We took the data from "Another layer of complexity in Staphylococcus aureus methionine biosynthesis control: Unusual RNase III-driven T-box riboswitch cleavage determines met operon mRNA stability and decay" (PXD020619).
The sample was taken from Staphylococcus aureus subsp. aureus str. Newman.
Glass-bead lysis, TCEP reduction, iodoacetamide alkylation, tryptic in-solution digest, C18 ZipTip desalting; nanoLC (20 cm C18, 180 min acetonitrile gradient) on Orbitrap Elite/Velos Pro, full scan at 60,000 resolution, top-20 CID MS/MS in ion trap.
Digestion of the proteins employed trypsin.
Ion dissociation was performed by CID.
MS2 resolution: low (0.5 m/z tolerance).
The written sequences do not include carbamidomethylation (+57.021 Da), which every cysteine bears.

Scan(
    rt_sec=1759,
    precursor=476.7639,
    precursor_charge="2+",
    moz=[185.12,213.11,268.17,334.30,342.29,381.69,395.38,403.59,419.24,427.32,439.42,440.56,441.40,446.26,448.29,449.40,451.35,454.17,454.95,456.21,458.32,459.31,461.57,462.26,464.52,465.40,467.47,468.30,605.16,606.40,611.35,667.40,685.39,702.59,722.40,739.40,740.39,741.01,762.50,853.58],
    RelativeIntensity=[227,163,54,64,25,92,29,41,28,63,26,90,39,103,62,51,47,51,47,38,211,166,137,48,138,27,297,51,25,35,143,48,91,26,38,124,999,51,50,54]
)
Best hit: VIENNDLK[+8.0142]
Est. probability: 99%
Molecular formula: C34[13C]6H69N9[15N]2O15 | Calculated mass: 951.5117 Da | Precursor mass error: +1.7 ppm | Share of listed intensity explained: 47% | Backbone bonds with an ion: 5 of 7 | Source protein: Glutamate synthase, large subunit (gltB, A0A0H3KEH4)
Annotated peaks:
  185.12 a2
  213.11 b2
  268.17 y2
  342.29 b3
  427.32 y7++
  456.21 b4
  611.35 y5
  667.40 b6-H2O
  685.39 b6
  722.40 y6-H2O
  740.39 y6
  853.58 y7